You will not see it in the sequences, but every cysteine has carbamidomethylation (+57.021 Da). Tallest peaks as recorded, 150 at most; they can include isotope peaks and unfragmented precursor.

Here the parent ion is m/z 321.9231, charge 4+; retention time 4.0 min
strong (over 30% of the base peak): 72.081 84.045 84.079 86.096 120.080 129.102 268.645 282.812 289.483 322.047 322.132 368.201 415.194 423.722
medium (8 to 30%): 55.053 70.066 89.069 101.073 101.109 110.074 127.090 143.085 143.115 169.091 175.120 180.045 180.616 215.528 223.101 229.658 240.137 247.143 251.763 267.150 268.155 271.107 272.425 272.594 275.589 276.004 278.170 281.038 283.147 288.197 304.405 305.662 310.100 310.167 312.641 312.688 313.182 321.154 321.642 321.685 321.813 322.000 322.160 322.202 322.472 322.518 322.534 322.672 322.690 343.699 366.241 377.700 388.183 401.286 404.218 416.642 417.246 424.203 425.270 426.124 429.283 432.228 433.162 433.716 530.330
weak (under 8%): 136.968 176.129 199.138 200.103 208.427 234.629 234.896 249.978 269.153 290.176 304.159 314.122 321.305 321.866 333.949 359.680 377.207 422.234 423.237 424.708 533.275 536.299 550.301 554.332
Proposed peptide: KEFQQAQHLR
ID confidence: 85%
Elemental formula: C56H89N19O16; Theoretical neutral mass: 1283.6735 Da; Mass error: -7.9 ppm; Backbone bonds with an ion: 4 of 9; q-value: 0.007; Precursor neutral mass: 1283.663 Da; Stretches of unproven order: K1-Q4, A6-Q7, H8-L9
Peak assignments:
imm. E-H2O 84.045
imm. L/I 86.096
a1 101.109
imm. H 110.074
imm. F 120.080
y1 175.120
b2-H2O 240.137
y4-NH3(2+) 268.645
y5(2+) 312.688
y6-NH3(2+) 368.201
b3-NH3 388.183
y3 425.270
y7-NH3(2+) 432.228
b4 533.275
y4-NH3 536.299

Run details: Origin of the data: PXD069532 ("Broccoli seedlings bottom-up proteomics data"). Sampled organism(s): Brassica oleracea var. italica. The sample: material: seedlings. For digestion, trypsin was used. Peptides were fragmented with HCD and the spectra were recorded on 6550 iFunnel Q-TOF LC/MS.